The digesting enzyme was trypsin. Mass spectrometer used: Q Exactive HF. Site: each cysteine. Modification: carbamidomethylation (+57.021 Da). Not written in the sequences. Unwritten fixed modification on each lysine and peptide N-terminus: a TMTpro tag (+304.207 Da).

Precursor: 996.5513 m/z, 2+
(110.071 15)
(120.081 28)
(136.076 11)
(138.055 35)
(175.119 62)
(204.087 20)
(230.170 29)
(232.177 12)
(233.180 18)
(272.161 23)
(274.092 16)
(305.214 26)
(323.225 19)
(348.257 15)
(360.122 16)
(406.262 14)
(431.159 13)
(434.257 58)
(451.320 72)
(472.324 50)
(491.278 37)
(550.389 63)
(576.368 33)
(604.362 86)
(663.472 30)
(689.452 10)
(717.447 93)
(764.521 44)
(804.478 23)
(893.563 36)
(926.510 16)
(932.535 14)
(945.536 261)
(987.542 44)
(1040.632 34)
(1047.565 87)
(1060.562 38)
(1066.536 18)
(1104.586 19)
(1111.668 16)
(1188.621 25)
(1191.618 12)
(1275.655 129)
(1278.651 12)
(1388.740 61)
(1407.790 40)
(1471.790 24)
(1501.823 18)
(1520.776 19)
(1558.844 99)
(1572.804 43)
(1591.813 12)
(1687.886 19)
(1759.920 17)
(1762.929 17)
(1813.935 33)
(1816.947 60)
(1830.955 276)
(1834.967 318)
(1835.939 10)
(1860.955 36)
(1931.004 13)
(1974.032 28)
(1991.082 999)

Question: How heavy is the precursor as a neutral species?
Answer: Applying (m/z − 1.00728) × 2 yields 1991.088 Da.

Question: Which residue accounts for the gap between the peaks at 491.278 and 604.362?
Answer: That is a gap of 113.084, so it matches leucine or isoleucine (L/I) (residue mass 113.084).

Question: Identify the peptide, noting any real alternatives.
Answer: EGLISQDGSSLEALLR
How sure: 0.99

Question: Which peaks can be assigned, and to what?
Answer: 175.119 (y1) | 472.324 (y4) | 945.536 (y9) | 1060.562 (y10) | 1188.621 (y11) | 1275.655 (y12) | 1388.740 (y13) | 1501.823 (y14) | 1558.844 (y15) | 434.257 (b1) | 491.278 (b2) | 604.362 (b3) | 717.447 (b4) | 804.478 (b5) | 932.535 (b6) | 1047.565 (b7) | 1104.586 (b8) | 1191.618 (b9) | 1278.651 (b10) | 1520.776 (b12) | 1591.813 (b13) | 406.262 (a1) | 576.368 (a3) | 689.452 (a4) | 987.542 (prec-18^2) | 305.214 (cleaved tag)

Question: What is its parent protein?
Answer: Double PHD fingers 2 (Dpf2, A0ABK0LDI8), residues 109 to 124.

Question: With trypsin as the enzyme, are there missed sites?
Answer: None present.

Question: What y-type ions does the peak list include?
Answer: y1, y4, y9, y10, y11, y12, y13, y14 and y15.

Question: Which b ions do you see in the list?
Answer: b1, b2, b3, b4, b5, b6, b7, b8, b9, b10, b12 and b13.